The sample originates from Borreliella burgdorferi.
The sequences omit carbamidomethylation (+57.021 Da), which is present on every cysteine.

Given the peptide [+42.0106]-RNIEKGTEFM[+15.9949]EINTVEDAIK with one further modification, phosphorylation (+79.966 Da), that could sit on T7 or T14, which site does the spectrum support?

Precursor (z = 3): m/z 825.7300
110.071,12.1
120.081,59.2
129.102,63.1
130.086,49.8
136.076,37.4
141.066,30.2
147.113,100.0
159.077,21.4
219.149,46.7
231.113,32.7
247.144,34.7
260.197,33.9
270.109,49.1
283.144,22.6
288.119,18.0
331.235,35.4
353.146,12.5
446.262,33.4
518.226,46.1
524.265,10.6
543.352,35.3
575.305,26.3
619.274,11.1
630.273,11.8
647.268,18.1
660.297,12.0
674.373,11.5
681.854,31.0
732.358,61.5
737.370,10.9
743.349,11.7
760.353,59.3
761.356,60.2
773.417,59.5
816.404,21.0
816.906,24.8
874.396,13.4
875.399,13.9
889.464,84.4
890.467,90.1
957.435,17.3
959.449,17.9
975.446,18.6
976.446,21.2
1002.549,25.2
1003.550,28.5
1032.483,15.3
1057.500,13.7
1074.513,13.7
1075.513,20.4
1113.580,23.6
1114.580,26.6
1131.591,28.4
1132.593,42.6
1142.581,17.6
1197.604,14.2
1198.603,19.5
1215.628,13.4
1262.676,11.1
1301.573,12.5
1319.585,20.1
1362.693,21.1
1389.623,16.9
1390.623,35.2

[+42.0106]-RNIEKGT[+79.9663]EFM[+15.9949]EINTVEDAIK, modified at T7. On the basis of y8 at 889.464, y9 at 1002.549 and y10 at 1131.591, the site that fits is T7, not T14.

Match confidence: probable
Annotation: imm. F = 120.081 | y1-H2O = 129.102 | y1-NH3 = 130.086 | y1 = 147.113 | y2 = 260.197 | y3 = 331.235 | y4 = 446.262 | y5 = 575.305 | y6 = 674.373 | y8 = 889.464 | y8 isotope = 890.467 | y9 = 1002.549 | y9 isotope = 1003.550 | y10-H2O = 1113.580 | y10-H2O isotope = 1114.580 | y10 = 1131.591